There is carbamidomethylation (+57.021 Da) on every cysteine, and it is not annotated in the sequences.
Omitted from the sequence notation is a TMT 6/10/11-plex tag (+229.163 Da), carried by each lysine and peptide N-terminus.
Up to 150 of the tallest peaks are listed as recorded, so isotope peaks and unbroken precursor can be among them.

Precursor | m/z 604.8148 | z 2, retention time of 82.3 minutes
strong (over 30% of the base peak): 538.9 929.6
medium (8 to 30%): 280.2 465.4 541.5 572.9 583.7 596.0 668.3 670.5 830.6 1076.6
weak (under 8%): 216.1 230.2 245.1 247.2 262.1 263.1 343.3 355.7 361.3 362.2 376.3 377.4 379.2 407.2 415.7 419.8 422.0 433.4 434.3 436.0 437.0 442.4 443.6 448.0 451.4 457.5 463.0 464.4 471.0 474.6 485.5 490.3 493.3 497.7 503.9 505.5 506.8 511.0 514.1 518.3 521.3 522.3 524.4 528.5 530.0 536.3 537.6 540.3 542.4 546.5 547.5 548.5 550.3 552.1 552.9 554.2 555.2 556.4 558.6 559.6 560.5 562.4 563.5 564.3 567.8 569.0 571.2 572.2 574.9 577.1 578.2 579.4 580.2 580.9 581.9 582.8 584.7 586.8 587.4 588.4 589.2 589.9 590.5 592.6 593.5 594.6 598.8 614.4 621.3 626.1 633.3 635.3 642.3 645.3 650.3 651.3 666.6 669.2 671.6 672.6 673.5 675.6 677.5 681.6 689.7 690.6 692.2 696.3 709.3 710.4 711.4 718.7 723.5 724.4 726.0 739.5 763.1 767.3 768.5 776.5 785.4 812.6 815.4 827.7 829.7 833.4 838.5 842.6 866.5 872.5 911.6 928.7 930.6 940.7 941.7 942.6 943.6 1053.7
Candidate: LVVECVM(+15.99)N
Confidence in the match: secure, 99%
Mods: oxidation on M7 | Calculated mass: 1207.6144 Da | Matched intensity: 42% | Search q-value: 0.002 | Protein match: Fatty acid-binding protein 5 (FABP5, Q01469) | Residues: 116-123 | Protein's organism: Homo sapiens | Neutral mass: 1207.615 Da | Order not fixed by the main ion series: L1-V2
Marked peaks: 262.1 = y2-H2O, 280.2 = y2, 379.2 = y3, 442.4 = b2, 443.6 = b2 iso1, 541.5 = b3, 542.4 = b3 iso1, 596.0 = precursor-H2O++, 650.3 = y5-H2O, 651.3 = y5-H2O iso1, 668.3 = y5, 669.2 = y5 iso1, 670.5 = b4, 671.6 = b4 iso1, 767.3 = y6, 768.5 = y6 iso1, 830.6 = b5, 911.6 = b6-H2O, 929.6 = b6, 930.6 = b6 iso1, 1076.6 = b7

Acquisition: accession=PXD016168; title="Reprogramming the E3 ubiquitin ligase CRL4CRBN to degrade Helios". Origin (species): Homo sapiens. Sample details: run type: fraction series; strain: Jurkat; material: cells; health: T-cell acute lymphoblastic leukemia cell line; time: 4 hours; tmt channels: vehicle (DMSO) x3, ALV1 1 µM, ALV2 1 µM; fraction: 12. Enzyme used for proteolysis: trypsin. The instrument in this experiment was Orbitrap Fusion Lumos; ions were fragmented by CID. Expect fragment mass errors of up to 0.5 m/z.